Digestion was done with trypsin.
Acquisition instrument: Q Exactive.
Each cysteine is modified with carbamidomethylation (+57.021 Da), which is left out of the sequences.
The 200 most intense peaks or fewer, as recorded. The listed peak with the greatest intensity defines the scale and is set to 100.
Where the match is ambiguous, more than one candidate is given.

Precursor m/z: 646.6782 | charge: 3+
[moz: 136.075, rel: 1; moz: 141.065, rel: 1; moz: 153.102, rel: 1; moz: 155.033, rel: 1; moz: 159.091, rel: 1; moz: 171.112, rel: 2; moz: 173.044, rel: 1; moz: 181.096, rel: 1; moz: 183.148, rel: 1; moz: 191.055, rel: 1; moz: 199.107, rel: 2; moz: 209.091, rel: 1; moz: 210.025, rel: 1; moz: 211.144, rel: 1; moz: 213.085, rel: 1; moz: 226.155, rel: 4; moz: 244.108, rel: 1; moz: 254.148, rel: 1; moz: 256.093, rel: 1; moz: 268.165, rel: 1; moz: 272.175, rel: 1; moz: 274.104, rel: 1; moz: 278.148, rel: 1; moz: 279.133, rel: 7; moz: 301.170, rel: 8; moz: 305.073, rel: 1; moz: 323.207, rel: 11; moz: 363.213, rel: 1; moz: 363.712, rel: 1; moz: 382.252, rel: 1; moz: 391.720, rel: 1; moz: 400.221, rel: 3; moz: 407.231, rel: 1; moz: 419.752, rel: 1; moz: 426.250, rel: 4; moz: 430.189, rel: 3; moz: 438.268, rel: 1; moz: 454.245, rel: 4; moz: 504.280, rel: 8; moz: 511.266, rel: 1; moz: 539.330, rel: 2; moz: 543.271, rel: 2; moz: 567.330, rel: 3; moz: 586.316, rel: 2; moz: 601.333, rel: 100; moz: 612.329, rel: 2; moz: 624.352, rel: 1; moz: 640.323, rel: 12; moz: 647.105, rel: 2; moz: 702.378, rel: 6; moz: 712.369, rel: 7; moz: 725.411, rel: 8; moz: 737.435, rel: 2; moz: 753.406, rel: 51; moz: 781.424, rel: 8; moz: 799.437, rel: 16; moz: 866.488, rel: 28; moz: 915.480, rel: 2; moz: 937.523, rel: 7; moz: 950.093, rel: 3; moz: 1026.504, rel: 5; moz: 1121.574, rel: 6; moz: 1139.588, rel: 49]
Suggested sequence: IPIGWWIASDPTPPKPY (0.99)
Mods: none; Molecular formula: C96H136N20O23; Matched intensity: 90%; Bonds covered: 11 of 16; Measured neutral mass: 1937.013 Da; Peptide ends: one end was not made by the enzyme; Residues whose order the peaks leave open: I1-P2, I3-W5, S9-D10, P16-Y17
Fragment ions: Imm-Y (136.075); Imm-W (159.091); internal IG (171.112); internal PT-H2O (181.096); a2 (183.148); internal PT (199.107); b2 (211.144); internal DP (213.085); internal PK (226.155); internal GW (244.108); internal ASD-H2O (256.093); internal PIG (268.165); internal ASD (274.104); y2 (279.133); y5(2+) (301.170); internal PPK (323.207); y7(2+) (400.221); y3 (407.231); internal GWW (430.189); internal PIGW (454.245); y4 (504.280); a5 (539.330); internal IGWW (543.271); b5 (567.330); y5 (601.333); internal PIGWW (640.323); y6 (702.378); a6 (725.411); b6 (753.406); y7-H2O (781.424); y7 (799.437); b7 (866.488); b8 (937.523); b10-H2O (1121.574); b10 (1139.588)